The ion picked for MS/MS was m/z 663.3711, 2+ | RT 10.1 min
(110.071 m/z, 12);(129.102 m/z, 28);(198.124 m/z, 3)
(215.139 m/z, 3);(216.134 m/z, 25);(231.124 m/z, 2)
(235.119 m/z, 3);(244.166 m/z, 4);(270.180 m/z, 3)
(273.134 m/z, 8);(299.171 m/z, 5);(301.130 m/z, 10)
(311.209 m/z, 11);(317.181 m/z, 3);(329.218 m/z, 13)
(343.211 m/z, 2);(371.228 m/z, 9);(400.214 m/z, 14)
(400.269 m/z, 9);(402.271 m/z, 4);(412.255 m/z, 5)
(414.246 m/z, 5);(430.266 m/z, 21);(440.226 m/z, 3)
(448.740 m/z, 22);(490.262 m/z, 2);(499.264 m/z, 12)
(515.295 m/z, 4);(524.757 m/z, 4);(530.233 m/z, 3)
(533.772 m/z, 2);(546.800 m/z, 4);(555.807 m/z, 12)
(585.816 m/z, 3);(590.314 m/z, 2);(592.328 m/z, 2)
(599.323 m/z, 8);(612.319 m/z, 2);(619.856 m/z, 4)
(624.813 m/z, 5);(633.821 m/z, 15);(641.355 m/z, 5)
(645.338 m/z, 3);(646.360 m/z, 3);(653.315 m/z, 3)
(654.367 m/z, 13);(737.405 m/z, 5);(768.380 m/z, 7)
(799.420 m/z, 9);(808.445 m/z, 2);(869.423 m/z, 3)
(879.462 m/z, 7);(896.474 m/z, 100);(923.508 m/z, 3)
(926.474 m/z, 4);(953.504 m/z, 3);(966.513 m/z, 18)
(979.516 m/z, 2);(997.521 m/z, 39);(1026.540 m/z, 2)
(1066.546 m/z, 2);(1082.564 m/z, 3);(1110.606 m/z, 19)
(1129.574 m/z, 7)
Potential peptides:
* SKITPHFDRPK [0.99]
PTMs: none
Molecular formula: C60H96N18O16
From protein: RNA methyltransferase, TrmA family (Amuc_0850, B2UQE8)
Protein's organism: Akkermansia muciniphila
Precursor neutral mass: 1324.728 Da
Residues whose order the peaks leave open: H6-F7
Annotated peaks:
imm. H: 110.071
y1-H2O: 129.102
b2-H2O: 198.124
internal IT: 215.139
b2: 216.134
internal PH: 235.119
y2: 244.166
b3-H2O: 311.209
b3: 329.218
y6++: 400.214
y3: 400.269
a4: 402.271
b4-H2O: 412.255
b4: 430.266
y7-NH3++: 440.226
y7++: 448.740
y8-H2O++: 490.262
y8++: 499.264
y4: 515.295
y9-H2O++: 546.800
y9++: 555.807
b10++: 590.314
y10++: 619.856
y5-NH3: 645.338
internal PHFDR: 653.315
parent-H2O++: 654.367
y6: 799.420
y7: 896.474
b8: 926.474
y8-H2O: 979.516
y8: 997.521
b9: 1082.564
y9: 1110.606

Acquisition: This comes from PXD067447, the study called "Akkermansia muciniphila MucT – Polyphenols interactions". Sample species: Akkermansia muciniphila ATCC BAA-835. Sample details: strain: MucT (ATCC BAA-835); material: cells; medium: basal medium; treatment: vehicle control; time: 12 h. Proteins were subjected to digestion with trypsin. Recorded with HCD fragmentation (instrument: Orbitrap Exploris 480).